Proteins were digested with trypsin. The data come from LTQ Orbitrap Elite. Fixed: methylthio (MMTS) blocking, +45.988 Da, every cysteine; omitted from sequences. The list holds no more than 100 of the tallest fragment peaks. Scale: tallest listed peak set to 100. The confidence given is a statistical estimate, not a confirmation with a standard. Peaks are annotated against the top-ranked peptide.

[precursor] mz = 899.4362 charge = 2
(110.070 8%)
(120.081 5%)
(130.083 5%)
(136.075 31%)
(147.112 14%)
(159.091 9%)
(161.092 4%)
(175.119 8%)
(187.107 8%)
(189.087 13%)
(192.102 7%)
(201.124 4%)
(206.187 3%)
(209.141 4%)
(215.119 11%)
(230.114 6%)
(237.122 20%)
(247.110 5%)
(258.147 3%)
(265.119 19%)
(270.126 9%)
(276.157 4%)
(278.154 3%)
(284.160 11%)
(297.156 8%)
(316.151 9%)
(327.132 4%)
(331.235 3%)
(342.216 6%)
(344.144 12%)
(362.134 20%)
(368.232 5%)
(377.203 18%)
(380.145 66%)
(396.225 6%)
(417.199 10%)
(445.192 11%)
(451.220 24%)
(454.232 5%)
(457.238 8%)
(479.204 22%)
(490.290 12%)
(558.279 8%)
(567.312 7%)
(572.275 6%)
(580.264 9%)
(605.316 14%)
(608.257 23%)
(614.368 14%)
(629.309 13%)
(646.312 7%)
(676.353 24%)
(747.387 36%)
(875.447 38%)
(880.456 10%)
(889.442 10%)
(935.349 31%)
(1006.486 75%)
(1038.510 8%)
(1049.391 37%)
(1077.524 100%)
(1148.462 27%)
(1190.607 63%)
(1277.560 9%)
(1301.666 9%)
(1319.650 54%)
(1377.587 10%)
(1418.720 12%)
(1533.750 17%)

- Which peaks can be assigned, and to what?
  {"147.112": "y1", "276.157": "y2", "377.203": "y3", "490.290": "y4", "605.316": "y5", "676.353": "y6", "747.387": "y7", "875.447": "y8", "1006.486": "y9", "1077.524": "y10", "1190.607": "y11", "1319.650": "y12", "1418.720": "y13", "1533.750": "y14", "265.119": "b2", "380.145": "b3", "608.257": "b5", "258.147": "y2-H2O", "247.110": "b2-H2O", "362.134": "b3-H2O", "237.122": "a2", "580.264": "a5", "316.151": "int. TDV", "344.144": "int. DVE", "445.192": "int. TDVE", "136.075": "immonium Y"}

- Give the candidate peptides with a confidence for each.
  - YTDVELAMQAADLTEK (99%)

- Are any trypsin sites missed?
  Missed sites: 0.